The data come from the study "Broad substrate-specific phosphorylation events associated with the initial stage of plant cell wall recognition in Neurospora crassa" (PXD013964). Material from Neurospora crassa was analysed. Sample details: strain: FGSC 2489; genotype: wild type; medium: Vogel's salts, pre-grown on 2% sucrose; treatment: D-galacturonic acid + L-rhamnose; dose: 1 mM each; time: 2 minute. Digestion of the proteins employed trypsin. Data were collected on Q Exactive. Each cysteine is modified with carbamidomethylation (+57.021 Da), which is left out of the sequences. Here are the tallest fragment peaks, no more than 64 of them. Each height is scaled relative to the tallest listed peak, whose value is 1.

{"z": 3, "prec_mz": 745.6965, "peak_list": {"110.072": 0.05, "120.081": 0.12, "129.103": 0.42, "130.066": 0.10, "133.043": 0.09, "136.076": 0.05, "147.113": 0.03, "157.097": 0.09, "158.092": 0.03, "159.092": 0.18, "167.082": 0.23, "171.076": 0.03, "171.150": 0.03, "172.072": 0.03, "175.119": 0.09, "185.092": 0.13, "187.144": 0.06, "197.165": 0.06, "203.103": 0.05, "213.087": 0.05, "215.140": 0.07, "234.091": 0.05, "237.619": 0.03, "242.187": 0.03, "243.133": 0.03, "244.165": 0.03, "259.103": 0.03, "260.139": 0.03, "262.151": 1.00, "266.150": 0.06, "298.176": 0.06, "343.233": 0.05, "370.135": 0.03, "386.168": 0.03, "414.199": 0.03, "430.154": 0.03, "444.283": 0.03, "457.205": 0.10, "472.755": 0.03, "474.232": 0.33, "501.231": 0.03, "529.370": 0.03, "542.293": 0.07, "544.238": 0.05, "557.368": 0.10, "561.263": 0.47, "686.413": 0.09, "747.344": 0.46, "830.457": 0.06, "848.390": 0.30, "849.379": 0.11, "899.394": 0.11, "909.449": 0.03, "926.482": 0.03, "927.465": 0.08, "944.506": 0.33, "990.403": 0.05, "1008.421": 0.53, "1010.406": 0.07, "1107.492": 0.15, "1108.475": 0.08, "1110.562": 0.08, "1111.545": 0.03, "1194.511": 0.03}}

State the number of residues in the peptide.
20 residues in total.

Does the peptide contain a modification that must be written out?
No.

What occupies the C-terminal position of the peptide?
The residue is arginine (R).

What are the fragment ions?
175.119 y1 +R; 262.151 y2 +S; 474.232 y4 +PD; 237.619 y4^2+; 561.263 y5 +S; 747.344 y6 +W; 848.390 y7 +T; 1008.421 y8 +C; 1107.492 y9 +V; 1194.511 y10 +S; 242.187 b2 +KI; 343.233 b3 +T; 444.283 b4 +T; 557.368 b5 +I; 686.413 b6 +E; 830.457 b8 +SG; 944.506 b9 +N; 472.755 b9^2+; 158.092 y1-NH3; 457.205 y4-NH3; 544.238 y5-NH3; 990.403 y8-H2O; 926.482 b9-H2O; 927.465 b9-NH3; 529.370 a5; 157.097 int PS-CO; 167.082 int PS-H2O; 172.072 int GN; 185.092 int PS; 187.144 int IT-CO; 203.103 int TT; 213.087 int PD; 215.140 int IT; 243.133 int IE; 259.103 int SGN; 133.043 immonium C(cam); 159.092 immonium W

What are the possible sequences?
KITTIESGNPSVCTWSPDSR
Probability: 0.99

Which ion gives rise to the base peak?
m/z 262.151 corresponds to y2, i.e. the last 2 residues (SR), charge 1+.

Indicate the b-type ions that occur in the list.
b2, b3, b4, b5, b6, b8 and b9.

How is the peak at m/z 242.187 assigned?
m/z 242.187, ion b2, the first 2 residues (KI), charge 1+.

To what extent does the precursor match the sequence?
The error is +1.8 ppm relative to the theoretical m/z of 745.6952.